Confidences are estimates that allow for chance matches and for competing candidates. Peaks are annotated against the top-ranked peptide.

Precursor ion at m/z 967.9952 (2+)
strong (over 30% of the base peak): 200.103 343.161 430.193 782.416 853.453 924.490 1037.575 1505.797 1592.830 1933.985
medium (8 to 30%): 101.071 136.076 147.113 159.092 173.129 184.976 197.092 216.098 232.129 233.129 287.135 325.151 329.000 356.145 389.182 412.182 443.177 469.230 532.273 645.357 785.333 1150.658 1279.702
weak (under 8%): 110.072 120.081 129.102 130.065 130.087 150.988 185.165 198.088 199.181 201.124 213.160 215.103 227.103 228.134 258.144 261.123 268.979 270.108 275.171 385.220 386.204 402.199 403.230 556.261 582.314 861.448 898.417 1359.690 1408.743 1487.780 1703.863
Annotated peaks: 147.113 y1 +K | 275.171 y2 +Q | 403.230 y3 +Q | 532.273 y4 +E | 645.357 y5 +L | 782.416 y6 +H | 853.453 y7 +A | 924.490 y8 +A | 1037.575 y9 +L | 1150.658 y10 +I | 1279.702 y11 +E | 1408.743 y12 +E | 1505.797 y13 +P | 1592.830 y14 +S | 215.103 b2 +[Acetyl]-TA | 343.161 b3 +Q | 430.193 b4 +S | 785.333 b7 +PEE | 898.417 b8 +I | 129.102 y1-H2O | 130.087 y1-NH3 | 258.144 y2-NH3 | 385.220 y3-H2O | 386.204 y3-NH3 | 1487.780 y13-H2O | 1703.863 y15-NH3 | 197.092 b2-H2O | 325.151 b3-H2O | 412.182 b4-H2O | 402.199 a4 | 198.088 internal QS-H2O | 200.103 internal AQ | 216.098 internal QS | 227.103 internal PE | 287.135 internal AQS | 356.145 internal PEE | 443.177 internal SPEE | 469.230 internal PEEI | 582.314 internal PEEIL | 101.071 Q immonium | 110.072 H immonium
Call: [Acetyl]-TAQSPEEILAAHLEQQK - high, 99%
Modifications: acetylation on the N-terminus | Calculated monoisotopic mass: 1933.9745 Da | Error: +0.7 ppm | Matched intensity: 76% | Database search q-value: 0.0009

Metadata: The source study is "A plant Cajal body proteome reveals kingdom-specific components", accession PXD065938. The sample originates from Nicotiana benthamiana. Recorded for this sample: material: leaf; extract: streptavidin-enriched biotinylated proteins; treatment: biotin labelling; method: Q Exactive HF, top7; pooled peak list. enzyme=trypsin. Charge deconvolution was applied to those fragments whose charge was readable.